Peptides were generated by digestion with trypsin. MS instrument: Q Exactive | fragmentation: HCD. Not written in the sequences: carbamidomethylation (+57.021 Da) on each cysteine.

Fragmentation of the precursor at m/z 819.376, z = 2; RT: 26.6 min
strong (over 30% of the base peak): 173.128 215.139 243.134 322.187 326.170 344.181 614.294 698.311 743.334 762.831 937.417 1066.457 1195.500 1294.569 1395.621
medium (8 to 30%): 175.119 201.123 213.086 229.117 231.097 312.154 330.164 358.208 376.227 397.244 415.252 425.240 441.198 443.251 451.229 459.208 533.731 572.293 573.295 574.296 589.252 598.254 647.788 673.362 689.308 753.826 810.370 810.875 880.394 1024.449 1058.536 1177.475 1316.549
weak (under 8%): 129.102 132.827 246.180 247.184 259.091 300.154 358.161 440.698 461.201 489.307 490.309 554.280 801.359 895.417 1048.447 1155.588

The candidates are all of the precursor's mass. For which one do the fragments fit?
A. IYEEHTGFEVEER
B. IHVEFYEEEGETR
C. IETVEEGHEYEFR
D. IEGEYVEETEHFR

Result: C, IETVEEGHEYEFR.

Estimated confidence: 0.99
Explained peaks: 1195.500 (y9), 698.311 (y11^2), 243.134 (b2), 937.417 (y7), 344.181 (b3), 1066.457 (y8), 322.187 (y2), 215.139 (a2), 1395.621 (y11), 326.170 (b3-H2O), 173.128 (TV-CO internal), 762.831 (y12^2), 614.294 (y4), 743.334 (y5), 1294.569 (y10), 175.119 (y1), 880.394 (y6), 647.788 (y10^2), 330.164 (ETV internal), 810.875 (precursor-H2O^2+i), 598.254 (y9^2), 810.370 (precursor-H2O^2), 201.123 (TV internal), 425.240 (b4-H2O), 589.252 (y9-H2O^2), 753.826 (y12-H2O^2), 689.308 (y11-H2O^2), 451.229 (y3), 459.208 (ETVE internal), 443.251 (b4), 312.154 (ETV-H2O internal), 572.293 (b5), 231.097 (ET internal), 533.731 (y8^2), 1024.449 (b9), 229.117 (VE internal), 213.086 (ET-H2O internal), 415.252 (a4), 895.417 (b8), 554.280 (b5-H2O), 440.698 (y6^2), 259.091 (EE internal), 358.161 (VEE internal), 1048.447 (y8-H2O)